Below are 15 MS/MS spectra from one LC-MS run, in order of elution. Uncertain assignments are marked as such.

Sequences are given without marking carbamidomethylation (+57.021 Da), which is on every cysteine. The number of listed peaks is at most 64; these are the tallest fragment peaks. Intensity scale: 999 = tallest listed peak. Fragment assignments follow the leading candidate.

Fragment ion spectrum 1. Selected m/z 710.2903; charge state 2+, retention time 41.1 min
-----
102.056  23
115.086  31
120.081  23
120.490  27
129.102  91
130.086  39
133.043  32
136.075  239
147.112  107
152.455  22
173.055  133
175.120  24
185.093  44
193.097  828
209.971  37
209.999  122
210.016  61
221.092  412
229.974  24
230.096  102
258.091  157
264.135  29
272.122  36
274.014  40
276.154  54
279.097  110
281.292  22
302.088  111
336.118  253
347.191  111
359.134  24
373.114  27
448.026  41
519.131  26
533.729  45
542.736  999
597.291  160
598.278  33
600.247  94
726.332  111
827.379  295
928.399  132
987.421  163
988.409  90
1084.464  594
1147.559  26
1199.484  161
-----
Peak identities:
102.056 → imm. E
129.102 → y1-H2O
130.086 → y1-NH3
133.043 → imm. C(cam)
136.075 → imm. Y
147.112 → y1
193.097 → a2
221.092 → b2
230.096 → internal-PC-CO
258.091 → internal-PC
276.154 → y2
279.097 → internal-YD
336.118 → b3
347.191 → y3
533.729 → y9-H2O^2
542.736 → y9^2
597.291 → y5
600.247 → y10^2
726.332 → y6
827.379 → y7
987.421 → y8
1084.464 → y9
1199.484 → y10
Peptide: GYDPCTESYAEK - firm, 99%

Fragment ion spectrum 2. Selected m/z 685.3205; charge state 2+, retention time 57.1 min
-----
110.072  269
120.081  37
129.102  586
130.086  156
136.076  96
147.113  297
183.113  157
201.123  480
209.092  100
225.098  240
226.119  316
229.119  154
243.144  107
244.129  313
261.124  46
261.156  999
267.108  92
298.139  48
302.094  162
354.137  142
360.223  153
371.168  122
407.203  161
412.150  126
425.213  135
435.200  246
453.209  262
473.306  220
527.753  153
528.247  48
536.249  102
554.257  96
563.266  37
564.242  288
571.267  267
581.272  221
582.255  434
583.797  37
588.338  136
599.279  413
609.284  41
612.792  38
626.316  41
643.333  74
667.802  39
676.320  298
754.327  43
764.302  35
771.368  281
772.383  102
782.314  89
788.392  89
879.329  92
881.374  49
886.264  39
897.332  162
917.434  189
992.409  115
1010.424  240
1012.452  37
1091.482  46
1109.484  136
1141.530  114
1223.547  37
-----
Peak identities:
110.072 → imm. H
129.102 → y1-H2O
130.086 → y1-NH3
147.113 → y1
201.123 → a2
229.119 → b2
243.144 → y2-H2O
244.129 → y2-NH3
261.156 → y2
360.223 → y3
571.267 → y10^2
676.320 → y6
992.409 → b9-H2O
1010.424 → b9
1091.482 → b10-H2O
1109.484 → b10
1141.530 → y10
1223.547 → b11
Peptide: N(deam)IEQHASDNVNK - tentative, 55%; alternatively anything else - tentative, 45%

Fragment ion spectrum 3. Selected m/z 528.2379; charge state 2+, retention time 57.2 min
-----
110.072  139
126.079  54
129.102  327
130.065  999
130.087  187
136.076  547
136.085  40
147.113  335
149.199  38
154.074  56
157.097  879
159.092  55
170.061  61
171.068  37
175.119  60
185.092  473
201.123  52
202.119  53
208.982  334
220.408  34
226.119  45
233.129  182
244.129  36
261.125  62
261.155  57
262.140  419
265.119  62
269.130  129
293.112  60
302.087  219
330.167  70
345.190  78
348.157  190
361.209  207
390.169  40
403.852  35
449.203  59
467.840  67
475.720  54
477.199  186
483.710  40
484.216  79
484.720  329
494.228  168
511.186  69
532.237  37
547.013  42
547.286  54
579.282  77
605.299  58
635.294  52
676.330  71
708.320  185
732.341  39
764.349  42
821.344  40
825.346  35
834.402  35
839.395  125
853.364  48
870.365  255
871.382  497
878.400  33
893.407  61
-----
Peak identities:
129.102 → y1-H2O
130.087 → y1-NH3
136.076 → imm. Y
147.113 → y1
157.097 → a2
159.092 → imm. W
185.092 → b2
233.129 → internal-PY-CO
244.129 → y2-H2O
261.125 → internal-PY
262.140 → y2
265.119 → internal-YE-CO
293.112 → internal-YE
348.157 → b3
361.209 → y3
390.169 → internal-PYE
449.203 → a4
475.720 → y7-H2O^2
477.199 → b4
484.720 → y7^2
511.186 → internal-YEW(diox)
579.282 → y4
708.320 → y5
871.382 → y6
Peptide: SPYEW(diox)VDK - good, 90%

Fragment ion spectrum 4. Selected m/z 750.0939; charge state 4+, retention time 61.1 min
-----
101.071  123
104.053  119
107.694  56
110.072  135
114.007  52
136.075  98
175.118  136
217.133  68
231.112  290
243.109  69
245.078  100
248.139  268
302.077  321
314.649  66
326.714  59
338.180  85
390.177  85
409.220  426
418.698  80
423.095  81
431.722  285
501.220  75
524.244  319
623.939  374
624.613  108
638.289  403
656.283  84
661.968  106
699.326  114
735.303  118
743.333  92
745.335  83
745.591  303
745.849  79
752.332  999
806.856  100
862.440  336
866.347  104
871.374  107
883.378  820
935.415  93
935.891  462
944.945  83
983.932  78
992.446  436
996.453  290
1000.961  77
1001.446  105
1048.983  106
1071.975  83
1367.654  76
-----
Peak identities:
101.071 → a1
104.053 → imm. M
110.072 → imm. H
136.075 → imm. Y
175.118 → y1
243.109 → internal-NQ
248.139 → a2
338.180 → y2
390.177 → b3
409.220 → y3
418.698 → b7-H2O^2
524.244 → y4
638.289 → y5
699.326 → b6-H2O
735.303 → y6-NH3
743.333 → b12-NH3^2
745.335 → parent-H2O^4
745.591 → parent-NH3^4
752.332 → y6
806.856 → b13-H2O^2
866.347 → y7-NH3
871.374 → b14-NH3^2
883.378 → y7
935.415 → b15-H2O^2
935.891 → b15-NH3^2
992.446 → b16-NH3^2
996.453 → y8
1000.961 → b16^2
1048.983 → b17-NH3^2
1071.975 → y17^2
Peptide: QFNQQAHYGQYHQQELLMNNDAYR as its M+1 isotope - good, 85%; alternatively anything else - speculative, 15%

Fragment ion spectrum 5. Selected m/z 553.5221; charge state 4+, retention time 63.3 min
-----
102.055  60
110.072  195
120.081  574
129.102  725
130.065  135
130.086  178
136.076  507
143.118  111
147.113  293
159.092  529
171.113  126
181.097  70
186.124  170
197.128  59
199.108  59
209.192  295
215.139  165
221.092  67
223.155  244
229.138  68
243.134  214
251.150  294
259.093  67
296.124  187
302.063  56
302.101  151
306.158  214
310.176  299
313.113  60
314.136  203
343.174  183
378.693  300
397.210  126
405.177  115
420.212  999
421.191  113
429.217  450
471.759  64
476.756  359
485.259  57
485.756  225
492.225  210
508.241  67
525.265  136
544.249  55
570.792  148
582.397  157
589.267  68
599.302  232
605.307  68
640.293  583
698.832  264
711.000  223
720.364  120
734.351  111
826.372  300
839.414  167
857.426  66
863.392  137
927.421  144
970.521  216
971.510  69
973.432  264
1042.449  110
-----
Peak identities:
102.055 → imm. E
110.072 → imm. H
129.102 → y1-H2O
130.086 → y1-NH3
136.076 → imm. Y
147.113 → y1
159.092 → imm. W
197.128 → internal-TL-H2O
199.108 → y3^2
215.139 → internal-TL
223.155 → a2
243.134 → b4^2
251.150 → b2
296.124 → internal-PTD-H2O
306.158 → internal-PHA
310.176 → y2
314.136 → internal-PTD
343.174 → b6^2
378.693 → b7^2
397.210 → y3
405.177 → y6-NH3^2
420.212 → b8-H2O^2
429.217 → b8^2
476.756 → b9-H2O^2
485.259 → b4
485.756 → b9^2
508.241 → y4-NH3
525.265 → y4
640.293 → y5
826.372 → y6
839.414 → b8-H2O
857.426 → b8
863.392 → y15^2
927.421 → y7
970.521 → b9
1042.449 → y8
Peptide: HIPHAEATLPTDTWDQSYK as its M+1 isotope - firm, 99%

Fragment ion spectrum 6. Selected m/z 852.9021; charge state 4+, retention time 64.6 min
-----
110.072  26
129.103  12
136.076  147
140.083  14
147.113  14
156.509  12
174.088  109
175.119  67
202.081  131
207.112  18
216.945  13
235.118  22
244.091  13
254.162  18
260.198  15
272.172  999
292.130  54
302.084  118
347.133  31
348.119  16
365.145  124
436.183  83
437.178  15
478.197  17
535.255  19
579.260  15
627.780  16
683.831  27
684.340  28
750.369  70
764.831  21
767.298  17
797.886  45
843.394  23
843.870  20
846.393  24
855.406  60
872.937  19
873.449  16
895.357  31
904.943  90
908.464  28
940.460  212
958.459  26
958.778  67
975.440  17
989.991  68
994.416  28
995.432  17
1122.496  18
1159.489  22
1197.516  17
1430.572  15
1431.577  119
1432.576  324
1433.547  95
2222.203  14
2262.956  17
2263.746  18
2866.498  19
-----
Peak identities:
110.072 → imm. H
129.103 → y1-H2O
136.076 → imm. Y
147.113 → y1
174.088 → a2
202.081 → b2
260.198 → y2
347.133 → b3-H2O
348.119 → b3-NH3
365.145 → b3
436.183 → b4
535.255 → b5
683.831 → y11^2
764.831 → b14^2
797.886 → y13^2
846.393 → y14-H2O^2
855.406 → y14^2
872.937 → y15-CH4SO^2
904.943 → y15^2
908.464 → y16-CH4SO^2
940.460 → y16^2
958.459 → y25^3
975.440 → b26^3
989.991 → y17^2
995.432 → b9-NH3
Peptide: NSYAVPHNESSDQVAVDIDYHHNM(ox)LASHLK as its M+1 isotope - good, 85%; alternatively anything else - speculative, 15%

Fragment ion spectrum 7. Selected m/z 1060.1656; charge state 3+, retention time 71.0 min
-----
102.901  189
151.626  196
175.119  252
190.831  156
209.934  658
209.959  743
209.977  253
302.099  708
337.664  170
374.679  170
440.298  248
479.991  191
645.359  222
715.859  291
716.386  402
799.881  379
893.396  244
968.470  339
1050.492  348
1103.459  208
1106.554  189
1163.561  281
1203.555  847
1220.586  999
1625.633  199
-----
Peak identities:
175.119 → y1
440.298 → b4
645.359 → y6
715.859 → y15^2
1106.554 → y11
1163.561 → y12
1203.555 → y13-NH3
1220.586 → y13
Peptide: RAVIQESDDSWGAEDSPIGGSSTDAQASALR as its M+2 isotope - tentative, 60%; alternatively anything else - tentative, 40%

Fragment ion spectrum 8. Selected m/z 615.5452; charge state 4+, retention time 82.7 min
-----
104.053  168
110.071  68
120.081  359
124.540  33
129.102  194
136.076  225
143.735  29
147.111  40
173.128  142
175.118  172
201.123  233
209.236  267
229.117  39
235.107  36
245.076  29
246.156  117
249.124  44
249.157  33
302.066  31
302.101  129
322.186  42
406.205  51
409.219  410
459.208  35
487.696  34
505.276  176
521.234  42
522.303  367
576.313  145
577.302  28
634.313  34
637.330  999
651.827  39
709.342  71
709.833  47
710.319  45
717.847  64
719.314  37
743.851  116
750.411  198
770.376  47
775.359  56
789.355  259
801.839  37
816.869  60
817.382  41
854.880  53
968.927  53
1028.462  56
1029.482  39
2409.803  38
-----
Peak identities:
104.053 → imm. M
110.071 → imm. H
136.076 → imm. Y
175.118 → y1
201.123 → internal-ID-CO
229.117 → internal-ID
235.107 → internal-YA
246.156 → y2
406.205 → b3
409.219 → y3
505.276 → b4
522.303 → y4
576.313 → b5
637.330 → y5
651.827 → b11^2
709.342 → b12^2
750.411 → y6
789.355 → b13^2
854.880 → b14^2
968.927 → b16^2
Peptide: KYNVAPTIDHYDCMIDIYAR as its M+1 isotope - firm, 99%

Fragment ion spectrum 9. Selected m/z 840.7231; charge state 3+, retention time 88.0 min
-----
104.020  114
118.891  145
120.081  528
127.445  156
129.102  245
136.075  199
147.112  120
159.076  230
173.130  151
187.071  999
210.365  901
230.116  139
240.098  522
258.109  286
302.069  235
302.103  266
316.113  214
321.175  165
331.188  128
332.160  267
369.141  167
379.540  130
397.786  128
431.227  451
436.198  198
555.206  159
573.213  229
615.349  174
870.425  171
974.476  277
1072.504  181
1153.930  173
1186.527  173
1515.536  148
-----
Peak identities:
120.081 → imm. F
129.102 → y1-H2O
147.112 → y1
159.076 → a2
187.071 → b2
240.098 → internal-EQ-H2O
258.109 → internal-EQ
316.113 → b3
321.175 → y3
332.160 → internal-PSF
431.227 → internal-PSFV
436.198 → y4
555.206 → b5-H2O
573.213 → b5
615.349 → internal-PSFVLA
870.425 → y8
974.476 → y18^2
1072.504 → y10
1186.527 → y11
Peptide: GEEQEPSFVLAFNSDSPHLN(deam)SSK - good, 90%

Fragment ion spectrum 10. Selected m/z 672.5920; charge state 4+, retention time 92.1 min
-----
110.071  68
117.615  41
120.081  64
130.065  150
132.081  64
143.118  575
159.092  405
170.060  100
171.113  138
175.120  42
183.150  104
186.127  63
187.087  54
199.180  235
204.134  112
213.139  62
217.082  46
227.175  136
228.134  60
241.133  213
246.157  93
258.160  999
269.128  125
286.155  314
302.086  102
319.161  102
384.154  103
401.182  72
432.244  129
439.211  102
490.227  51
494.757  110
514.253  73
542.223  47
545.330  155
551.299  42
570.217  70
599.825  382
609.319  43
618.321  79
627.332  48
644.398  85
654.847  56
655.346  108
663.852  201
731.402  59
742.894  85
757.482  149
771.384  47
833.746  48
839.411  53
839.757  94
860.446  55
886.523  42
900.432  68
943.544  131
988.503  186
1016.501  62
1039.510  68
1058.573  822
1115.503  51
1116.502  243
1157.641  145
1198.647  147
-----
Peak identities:
110.071 → imm. H
120.081 → imm. F
143.118 → a2
159.092 → imm. W
171.113 → b2
175.120 → y1
228.134 → b3
246.157 → y2
439.211 → internal-GMIH
490.227 → y4
494.757 → y9^2
551.299 → y10^2
599.825 → y11^2
609.319 → b6
618.321 → y5
654.847 → y12-H2O^2
655.346 → y12-NH3^2
663.852 → y12^2
731.402 → y6
742.894 → y14^2
771.384 → b21^3
839.411 → y22^3
860.446 → y7
988.503 → y9
1016.501 → b9
1039.510 → y18^2
1198.647 → y11
Peptide: GIGMIHPYFWGTQPIGAEIKDEAR as its M+1 isotope - firm, 99%

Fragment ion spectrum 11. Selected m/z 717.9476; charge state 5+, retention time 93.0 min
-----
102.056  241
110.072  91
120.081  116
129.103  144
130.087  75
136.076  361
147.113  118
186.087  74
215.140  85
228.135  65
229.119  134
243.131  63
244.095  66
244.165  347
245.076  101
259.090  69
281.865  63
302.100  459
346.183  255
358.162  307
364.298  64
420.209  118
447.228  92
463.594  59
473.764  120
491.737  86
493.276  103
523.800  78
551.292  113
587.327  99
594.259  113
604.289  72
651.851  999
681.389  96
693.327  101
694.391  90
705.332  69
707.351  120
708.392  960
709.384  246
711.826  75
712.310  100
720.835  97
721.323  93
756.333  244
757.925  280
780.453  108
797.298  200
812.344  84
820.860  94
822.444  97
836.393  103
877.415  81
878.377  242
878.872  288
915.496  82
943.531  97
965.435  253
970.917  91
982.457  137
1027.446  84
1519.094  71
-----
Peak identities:
102.056 → imm. E
110.072 → imm. H
129.103 → y1-H2O
130.087 → y1-NH3
147.113 → y1
186.087 → internal-NA
215.140 → internal-TI
228.135 → internal-IN
229.119 → internal-VE
244.095 → internal-EN
244.165 → y2
245.076 → internal-DE
420.209 → y7^2
473.764 → b8^2
587.327 → b10^2
651.851 → b11^2
708.392 → b12^2
711.826 → y13-H2O^2
712.310 → y13-NH3^2
756.333 → y14^2
757.925 → b13^2
812.344 → y15-NH3^2
820.860 → y15^2
822.444 → b14^2
878.377 → y16^2
878.872 → y16^2 isotope
970.917 → y18^2
Peptide: RNPTINHLVQEIVENADEANTEAGEHNESQPK as its M+2 isotope - good, 90%

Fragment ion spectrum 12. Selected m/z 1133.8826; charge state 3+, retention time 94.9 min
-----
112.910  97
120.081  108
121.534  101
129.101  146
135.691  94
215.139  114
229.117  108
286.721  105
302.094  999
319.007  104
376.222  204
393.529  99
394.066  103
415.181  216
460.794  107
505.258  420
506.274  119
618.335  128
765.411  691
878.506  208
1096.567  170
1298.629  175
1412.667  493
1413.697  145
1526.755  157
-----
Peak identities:
120.081 → imm. F
129.101 → y1-H2O
215.139 → a2
229.117 → internal-DI
376.222 → y3
415.181 → b4
505.258 → y4
618.335 → y5
765.411 → y6
878.506 → y7
1096.567 → y9
1298.629 → y11
1412.667 → y12
Peptide: LEGDISSVKEENQNLSELNDSSMIFLETQK as its M+2 isotope - fair, 75%; alternatively LEGDISSVKEENQN(deam)LSELNDSSMIFLETQK as its M+1 isotope - speculative, 5%; alternatively LEGDISSVKEEN(deam)QNLSELNDSSMIFLETQK as its M+1 isotope - speculative, 5%; alternatively anything else - speculative, 15%

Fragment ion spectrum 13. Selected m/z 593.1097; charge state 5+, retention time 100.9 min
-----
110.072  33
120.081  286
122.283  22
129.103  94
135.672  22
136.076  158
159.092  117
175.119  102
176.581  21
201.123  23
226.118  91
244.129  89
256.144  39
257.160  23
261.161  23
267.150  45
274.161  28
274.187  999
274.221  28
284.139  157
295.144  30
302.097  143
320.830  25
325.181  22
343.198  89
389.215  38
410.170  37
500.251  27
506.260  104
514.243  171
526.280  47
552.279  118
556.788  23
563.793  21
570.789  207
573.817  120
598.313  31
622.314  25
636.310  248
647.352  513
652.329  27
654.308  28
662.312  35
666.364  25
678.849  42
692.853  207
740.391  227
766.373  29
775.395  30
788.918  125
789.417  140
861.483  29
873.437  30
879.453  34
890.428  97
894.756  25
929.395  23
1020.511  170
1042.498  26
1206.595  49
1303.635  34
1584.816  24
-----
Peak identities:
110.072 → imm. H
120.081 → imm. F
136.076 → imm. Y
159.092 → imm. W
175.119 → y1
226.118 → b2-H2O
244.129 → b2
256.144 → internal-PW-CO
257.160 → y2-NH3
274.187 → y2
284.139 → internal-PW
343.198 → b3
389.215 → y3
506.260 → b4
514.243 → b9^2
526.280 → y12^3
552.279 → y4
570.789 → b10^2
573.817 → y9^2
636.310 → b11^2
647.352 → y10^2
692.853 → b12^2
740.391 → y11^2
788.918 → y12^2
789.417 → y12^2 isotope
861.483 → y7
890.428 → b8
Peptide: DKVYPEGTHLMIPWFERPVIYDVR as its M+1 isotope - firm, 99%
From protein: Prohibitin-1, mitochondrial (PHB1, O49460)

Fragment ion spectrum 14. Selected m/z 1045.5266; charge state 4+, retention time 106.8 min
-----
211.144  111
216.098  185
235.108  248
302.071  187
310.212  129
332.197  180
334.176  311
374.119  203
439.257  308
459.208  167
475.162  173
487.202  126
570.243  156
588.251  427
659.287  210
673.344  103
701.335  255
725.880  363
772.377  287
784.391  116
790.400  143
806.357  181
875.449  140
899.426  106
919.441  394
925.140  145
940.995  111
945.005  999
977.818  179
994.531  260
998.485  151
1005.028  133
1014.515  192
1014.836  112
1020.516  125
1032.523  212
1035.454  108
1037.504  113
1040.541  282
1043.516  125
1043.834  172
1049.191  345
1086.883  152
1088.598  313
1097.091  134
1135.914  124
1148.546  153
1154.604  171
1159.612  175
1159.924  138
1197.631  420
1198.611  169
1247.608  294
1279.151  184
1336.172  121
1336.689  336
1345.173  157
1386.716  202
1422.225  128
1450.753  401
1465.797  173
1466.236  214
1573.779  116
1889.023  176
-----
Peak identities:
332.197 → internal-IAF
374.119 → internal-DEE
459.208 → b4
487.202 → internal-DEEI
570.243 → b5-H2O
588.251 → b5
673.344 → a6
701.335 → b6
772.377 → b7
919.441 → b8
940.995 → y17^2
1005.028 → y18^2
1014.515 → b9-H2O
1032.523 → b9
1040.541 → y19^2
1049.191 → y29^3
1086.883 → y30^3
1088.598 → y9
1097.091 → y20^2
1135.914 → y31^3
1197.631 → y22^2
1247.608 → b11
1279.151 → y23^2
1336.172 → y24^2
1386.716 → y25^2
1422.225 → y26^2
Peptide: LTDEEIAFISQSATNYSNLAQAHAAENAKPLNVIEFEK as its M+2 isotope - fair, 80%; alternatively LTDEEIAFISQSATN(deam)YSNLAQAHAAENAKPLNVIEFEK as its M+1 isotope - speculative, 5%; alternatively anything else - speculative, 15%
From protein: Gamma carbonic anhydrase 1, mitochondrial (GAMMACA1, Q9FWR5)

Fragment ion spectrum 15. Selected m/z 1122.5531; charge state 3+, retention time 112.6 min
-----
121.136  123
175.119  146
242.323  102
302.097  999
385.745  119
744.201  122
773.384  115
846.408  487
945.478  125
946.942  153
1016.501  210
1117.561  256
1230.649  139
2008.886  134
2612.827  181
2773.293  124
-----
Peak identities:
175.119 → y1
846.408 → y7
945.478 → y8
946.942 → b17^2
1016.501 → y9
1117.561 → y10
1230.649 → y11
Peptide: SSLIAAM(ox)ANHLNFDIYDLELTAVNNNSELR as its M+1 isotope - tentative, 55%; alternatively anything else - tentative, 45%

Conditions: This sample is of Arabidopsis thaliana origin. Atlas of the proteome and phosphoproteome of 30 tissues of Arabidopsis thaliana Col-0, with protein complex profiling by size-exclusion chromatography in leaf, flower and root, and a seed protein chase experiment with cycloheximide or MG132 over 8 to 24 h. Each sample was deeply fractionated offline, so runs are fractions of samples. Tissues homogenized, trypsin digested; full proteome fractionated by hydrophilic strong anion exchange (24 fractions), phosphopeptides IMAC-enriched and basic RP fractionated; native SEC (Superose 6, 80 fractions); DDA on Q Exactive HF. Sample conditions: strain: Columbia-0; genotype: wild type. The protease here was trypsin. Mass spectrometer: Q Exactive HF. Fragmentation method: HCD.